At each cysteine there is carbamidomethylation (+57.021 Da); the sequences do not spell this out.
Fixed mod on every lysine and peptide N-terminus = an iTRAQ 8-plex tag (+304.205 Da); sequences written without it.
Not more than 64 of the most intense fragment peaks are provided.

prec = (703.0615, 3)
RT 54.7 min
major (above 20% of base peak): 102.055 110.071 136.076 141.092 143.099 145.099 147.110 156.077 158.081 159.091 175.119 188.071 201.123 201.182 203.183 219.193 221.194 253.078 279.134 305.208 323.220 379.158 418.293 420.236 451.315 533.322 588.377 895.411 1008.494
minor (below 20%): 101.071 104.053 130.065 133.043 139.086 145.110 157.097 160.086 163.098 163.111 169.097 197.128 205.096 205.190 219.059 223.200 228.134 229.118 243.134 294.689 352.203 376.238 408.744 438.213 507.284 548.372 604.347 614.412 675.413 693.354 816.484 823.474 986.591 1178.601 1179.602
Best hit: DICSDILGLLDKH
ID confidence: almost certain, 99%
Mods: only the fixed ones
Formula: C78[13C]14H155N23[15N]2O28S
Calculated monoisotopic mass: 2106.1604 Da
Share of listed intensity explained: 29%
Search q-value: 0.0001
Cleavage: one end was not made by the enzyme
Residues whose order the peaks leave open: S4-D5
Peak labels: imm(H) = 110.071, b5 = 895.411, y1 = 156.077, b1 = 420.236, y2 = 588.377, b2 = 533.322, b6 = 1008.494, y6 = 986.591, imm(C(cam)) = 133.043, y2++ = 294.689, y4 = 816.484, b8 iso1 = 1179.602, y3++ = 352.203, y4++ = 408.744, b8 = 1178.601, b3 = 693.354

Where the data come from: The sample was taken from Penaeus vannamei. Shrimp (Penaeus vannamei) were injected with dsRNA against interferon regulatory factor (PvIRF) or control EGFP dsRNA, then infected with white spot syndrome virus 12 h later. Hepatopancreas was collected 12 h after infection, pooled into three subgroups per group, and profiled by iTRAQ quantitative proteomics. Conditions of this sample: material: hepatopancreas; treatment: white spot syndrome virus infection; time: 12 h post infection. The sample was digested using trypsin. Recorded on Q Exactive HF.